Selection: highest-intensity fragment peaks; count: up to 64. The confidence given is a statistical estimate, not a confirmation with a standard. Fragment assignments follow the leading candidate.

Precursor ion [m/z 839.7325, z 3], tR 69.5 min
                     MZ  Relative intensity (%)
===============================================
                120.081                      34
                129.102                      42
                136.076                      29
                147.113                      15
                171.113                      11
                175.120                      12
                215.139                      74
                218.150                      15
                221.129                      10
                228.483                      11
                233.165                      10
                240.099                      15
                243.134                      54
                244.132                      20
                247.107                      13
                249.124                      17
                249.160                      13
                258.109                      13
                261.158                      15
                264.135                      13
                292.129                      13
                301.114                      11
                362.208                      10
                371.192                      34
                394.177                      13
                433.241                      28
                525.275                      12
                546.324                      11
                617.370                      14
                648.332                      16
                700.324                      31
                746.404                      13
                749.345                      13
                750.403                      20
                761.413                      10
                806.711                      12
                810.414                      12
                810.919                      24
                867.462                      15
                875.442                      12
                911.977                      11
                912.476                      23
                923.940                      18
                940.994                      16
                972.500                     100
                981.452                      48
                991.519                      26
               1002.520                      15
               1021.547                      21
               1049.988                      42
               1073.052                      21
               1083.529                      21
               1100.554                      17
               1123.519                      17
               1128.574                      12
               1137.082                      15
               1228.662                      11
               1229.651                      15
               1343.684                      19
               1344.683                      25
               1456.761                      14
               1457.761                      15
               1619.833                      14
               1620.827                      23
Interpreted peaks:
- 120.08: imm F
- 171.11: b(2)
- 175.12: y(1)
- 749.35: y(19)^3+
- 750.40: y(13)^2+
- 806.71: y(21)^3+
- 923.94: y(16)^2+
- 981.45: y(17)^2+
- 1049.99: y(18)^2+
- 1123.52: y(19)^2+
Proposed peptide: VATFHDCEDAARELQSQIQEAR
Est. probability: 90%
Modifications: none
Formula: C104H165N33O38S
Monoisotopic mass: 2516.1714 Da
Intensity explained: 17%
Order not shown by the fragments: C7-D9, A10-A21

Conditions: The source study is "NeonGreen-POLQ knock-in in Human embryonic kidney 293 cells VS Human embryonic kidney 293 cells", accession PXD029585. Source species: Homo sapiens. The digestion used trypsin. MS instrument: Orbitrap Exploris 480 | fragmentation: HCD.